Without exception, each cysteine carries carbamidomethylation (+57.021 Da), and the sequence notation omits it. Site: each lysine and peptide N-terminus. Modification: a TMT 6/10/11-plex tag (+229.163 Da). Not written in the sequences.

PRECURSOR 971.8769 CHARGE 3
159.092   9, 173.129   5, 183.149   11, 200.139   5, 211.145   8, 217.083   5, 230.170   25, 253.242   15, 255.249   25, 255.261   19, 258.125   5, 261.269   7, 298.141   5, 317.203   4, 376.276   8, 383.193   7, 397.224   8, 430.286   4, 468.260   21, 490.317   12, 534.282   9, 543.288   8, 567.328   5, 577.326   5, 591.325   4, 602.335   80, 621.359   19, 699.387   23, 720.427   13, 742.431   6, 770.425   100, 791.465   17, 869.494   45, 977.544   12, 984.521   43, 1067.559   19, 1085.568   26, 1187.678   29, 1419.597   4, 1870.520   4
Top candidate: SIGDPAVDTITTVNIPLWAVMNK
Certainty: 99%
Modifications: only the fixed ones
Formula: C126[13C]8H219N29[15N]2O38S
Monoisotopic mass: 2912.6087 Da
Precursor error: +0.1 ppm
Share of listed intensity explained: 83%
Neutral mass: 2912.609 Da
Residues the ladder does not order: G3-D4, I10-I15, P16-L17
Peak assignments: [(376.276, "y1"), (490.317, "y2"), (621.359, "y3"), (720.427, "y4"), (791.465, "y5"), (977.544, "y6"), (1187.678, "y8"), (317.203, "b1"), (430.286, "b2"), (602.335, "b4"), (699.387, "b5"), (770.425, "b6"), (869.494, "b7"), (984.521, "b8"), (1085.568, "b9"), (1067.559, "b9-18"), (742.431, "a6"), (183.149, "internal IP-28"), (211.145, "internal IP"), (217.083, "internal DT"), (258.125, "internal WA"), (383.193, "internal IGDP"), (397.224, "internal PLW"), (468.260, "internal PLWA"), (567.328, "internal PLWAV"), (159.092, "W immonium"), (230.170, "intact tag")]

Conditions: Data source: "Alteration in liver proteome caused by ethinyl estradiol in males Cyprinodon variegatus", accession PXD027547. Sample origin: Cyprinodon variegatus. Experimental condition: run type: fraction series; material: liver; sex: male; TMT mix: 5 ethinyl estradiol 100 ng/L pools and 5 solvent control (DMSO) pools; time: 7 days exposure. Cleaved with trypsin. The mass spectrometer was LTQ Orbitrap Elite.